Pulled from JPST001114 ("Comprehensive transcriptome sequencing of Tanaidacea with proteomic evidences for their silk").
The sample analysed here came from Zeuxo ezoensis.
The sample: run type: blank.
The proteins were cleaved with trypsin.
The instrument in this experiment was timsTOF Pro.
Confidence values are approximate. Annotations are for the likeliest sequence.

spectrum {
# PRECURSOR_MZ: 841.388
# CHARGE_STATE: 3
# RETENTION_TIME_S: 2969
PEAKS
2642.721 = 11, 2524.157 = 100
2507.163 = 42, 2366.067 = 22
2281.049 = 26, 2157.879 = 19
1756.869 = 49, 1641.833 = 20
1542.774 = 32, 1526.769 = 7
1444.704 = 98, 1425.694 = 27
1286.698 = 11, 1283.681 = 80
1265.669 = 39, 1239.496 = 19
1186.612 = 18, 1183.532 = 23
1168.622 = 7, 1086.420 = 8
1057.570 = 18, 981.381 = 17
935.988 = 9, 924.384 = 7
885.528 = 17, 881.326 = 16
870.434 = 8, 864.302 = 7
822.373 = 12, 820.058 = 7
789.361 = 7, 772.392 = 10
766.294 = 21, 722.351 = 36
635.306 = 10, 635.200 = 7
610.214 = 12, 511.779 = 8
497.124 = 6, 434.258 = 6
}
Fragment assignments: y11 1283.681, y15 1756.869, y11-H2O 1265.669, y12 2+ 722.351, y13 1542.774, y12-H2O 1425.694, y21 2+ 1183.532, y21 2366.067, b8 766.294, y14 1641.833, b12 1239.496, y10 1186.612, y9 1057.570, y7 885.528, b9 881.326, y15-NH3 2+ 870.434, b9-NH3 864.302, y10-H2O 1168.622, y21 3+ 789.361, b7-H2O 635.200, y7-H2O 2+ 434.258
Best hit: GVSGSC[Trioxidation]NIDVVC[Carbamidomethyl]PEGDGRRDIIR
Confidence: less likely, 35%
Runners-up: other (more likely than not, 65%)